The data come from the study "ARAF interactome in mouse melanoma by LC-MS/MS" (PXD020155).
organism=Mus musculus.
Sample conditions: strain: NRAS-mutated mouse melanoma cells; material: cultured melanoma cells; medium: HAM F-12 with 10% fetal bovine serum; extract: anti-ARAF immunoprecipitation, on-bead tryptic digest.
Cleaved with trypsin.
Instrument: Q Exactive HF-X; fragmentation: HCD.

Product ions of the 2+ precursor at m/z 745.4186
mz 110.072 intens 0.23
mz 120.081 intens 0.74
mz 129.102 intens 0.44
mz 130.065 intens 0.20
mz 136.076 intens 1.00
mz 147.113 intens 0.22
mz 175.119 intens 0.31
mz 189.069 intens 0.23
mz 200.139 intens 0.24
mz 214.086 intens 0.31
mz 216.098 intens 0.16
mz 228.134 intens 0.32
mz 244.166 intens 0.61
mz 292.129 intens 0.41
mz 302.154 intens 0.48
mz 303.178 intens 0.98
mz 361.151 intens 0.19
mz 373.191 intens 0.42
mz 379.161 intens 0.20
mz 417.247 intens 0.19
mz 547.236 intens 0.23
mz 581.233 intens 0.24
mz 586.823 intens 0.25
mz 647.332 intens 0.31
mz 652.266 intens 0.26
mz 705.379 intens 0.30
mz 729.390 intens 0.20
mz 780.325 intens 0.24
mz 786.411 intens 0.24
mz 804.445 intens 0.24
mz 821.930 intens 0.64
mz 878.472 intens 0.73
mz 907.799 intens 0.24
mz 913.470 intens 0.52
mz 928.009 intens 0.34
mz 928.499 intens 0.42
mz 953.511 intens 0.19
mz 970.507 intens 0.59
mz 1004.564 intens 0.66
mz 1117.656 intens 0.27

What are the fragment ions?
1004.564 y9; 302.154 b3; 129.102 y1-H2O; 373.191 b4; 705.379 y6; 1117.656 y10; 804.445 y7; 189.069 b2; 147.113 y1

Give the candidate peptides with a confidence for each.
MGLAISLVATEKEK [secure, 99%]

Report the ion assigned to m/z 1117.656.
The m/z 1117.656 peak is y10, meaning the last 10 residues (ISLVATEKEK), charge 1+.

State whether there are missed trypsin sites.
The missed-cleavage count is 1, with no cut after K12.

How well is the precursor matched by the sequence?
Calculated m/z: 745.4184; error: +0.3 ppm.

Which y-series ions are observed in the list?
y1, y6, y7, y9 and y10.